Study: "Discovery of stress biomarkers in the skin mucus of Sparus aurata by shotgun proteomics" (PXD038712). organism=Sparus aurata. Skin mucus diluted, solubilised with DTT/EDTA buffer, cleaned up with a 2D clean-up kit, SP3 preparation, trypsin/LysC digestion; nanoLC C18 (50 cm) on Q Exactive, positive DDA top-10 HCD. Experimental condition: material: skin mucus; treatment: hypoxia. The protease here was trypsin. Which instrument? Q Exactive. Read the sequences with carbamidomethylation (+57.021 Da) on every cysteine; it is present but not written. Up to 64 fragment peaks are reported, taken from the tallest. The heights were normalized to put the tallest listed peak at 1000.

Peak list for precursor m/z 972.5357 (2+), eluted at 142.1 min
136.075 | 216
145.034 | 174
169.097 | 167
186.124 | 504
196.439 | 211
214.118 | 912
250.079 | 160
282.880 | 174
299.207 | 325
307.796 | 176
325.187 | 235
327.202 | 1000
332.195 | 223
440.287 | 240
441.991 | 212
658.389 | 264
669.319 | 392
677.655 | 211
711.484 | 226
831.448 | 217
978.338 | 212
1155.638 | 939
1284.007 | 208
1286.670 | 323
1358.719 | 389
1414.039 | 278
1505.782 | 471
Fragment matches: 186.124: a2, 214.118: b2, 299.207: a3, 325.187: internal-PNI, 327.202: b3, 332.195: internal-LFA, 440.287: b4, 658.389: b6, 669.319: internal-PNISQE, 831.448: y7, 1155.638: y10, 1286.670: y11
Leading candidate: NVLLFAMPNISQEIINK
Assignment confidence: strong, 90%
Other possibilities: none close
Modified residues: none
Cleavages seen: 6 of 16
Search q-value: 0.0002
Protein match: IRG-type G domain-containing protein (LOC115585604, A0A671U8Q7)
Observed mass: 1943.057 Da